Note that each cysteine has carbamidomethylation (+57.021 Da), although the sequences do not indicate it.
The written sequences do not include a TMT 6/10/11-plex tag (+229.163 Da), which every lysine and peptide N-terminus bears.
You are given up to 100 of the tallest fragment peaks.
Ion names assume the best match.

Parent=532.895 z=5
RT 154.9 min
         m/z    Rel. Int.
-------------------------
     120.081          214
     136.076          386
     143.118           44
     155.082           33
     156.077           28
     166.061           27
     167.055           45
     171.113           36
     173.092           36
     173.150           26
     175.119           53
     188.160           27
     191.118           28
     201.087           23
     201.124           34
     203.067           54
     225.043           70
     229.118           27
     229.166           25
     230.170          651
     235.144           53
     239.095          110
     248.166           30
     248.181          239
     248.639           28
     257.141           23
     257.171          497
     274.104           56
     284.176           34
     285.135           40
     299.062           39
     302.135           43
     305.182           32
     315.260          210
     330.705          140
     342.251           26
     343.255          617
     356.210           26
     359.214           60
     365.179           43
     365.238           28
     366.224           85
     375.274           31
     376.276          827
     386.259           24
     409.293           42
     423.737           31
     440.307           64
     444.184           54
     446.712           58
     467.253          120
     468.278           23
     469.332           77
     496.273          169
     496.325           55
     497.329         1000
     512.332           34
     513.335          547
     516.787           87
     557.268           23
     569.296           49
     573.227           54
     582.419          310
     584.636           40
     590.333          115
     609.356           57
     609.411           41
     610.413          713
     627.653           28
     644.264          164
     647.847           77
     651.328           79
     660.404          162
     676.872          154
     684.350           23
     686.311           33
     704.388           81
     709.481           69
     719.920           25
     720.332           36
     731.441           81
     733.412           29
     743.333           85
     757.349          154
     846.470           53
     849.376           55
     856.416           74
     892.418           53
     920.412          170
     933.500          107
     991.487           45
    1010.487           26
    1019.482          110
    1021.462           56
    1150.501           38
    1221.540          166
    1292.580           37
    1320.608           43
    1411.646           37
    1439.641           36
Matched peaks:
y1	376.276
y2	513.335
y2++	257.171
y3	660.404
y3++	330.705
y4	731.441
y4++	366.224
y5	846.470
y5++	423.737
y6	933.500
y6++	467.253
y7++	516.787
y13+++	584.636
y14+++	627.653
y15+++	651.328
y16+++	684.350
b1	343.255
b2	440.307
b3	497.329
b4	610.413
b5	709.481
b11++	676.872
b12++	733.412
a1	315.260
a3	469.332
a4	582.419
internal GI-CO	143.118
internal PG	155.082
internal GI	171.113
internal AE-CO	173.092
internal AE	201.087
internal DL-CO	201.124
internal SD	203.067
internal DL	229.118
internal FH-CO	257.141
internal SDA	274.104
internal FH	285.135
internal VSD	302.135
internal GRDD	444.184
immonium F	120.081
immonium Y	136.076
tag ion	230.170
Sequences that fit: {"LPGIVAEGRDDLYVSDAFHK": "99%"}
Modified residues: only the fixed ones | Molecular formula: C115[13C]8H192N28[15N]2O35 | Matched intensity: 70% | Bond coverage: 16 of 19 | Residues the ladder does not order: G8-D11

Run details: Sample species: Homo sapiens. Experimental condition: material: lung tissue; clinical group: never-smoker lung adenocarcinoma without EGFR or ALK alteration; extract: tryptic peptides, high-pH reversed-phase fraction, global proteome; fraction: 1. Digested with trypsin. Acquisition details: instrument Q Exactive, fragmentation HCD.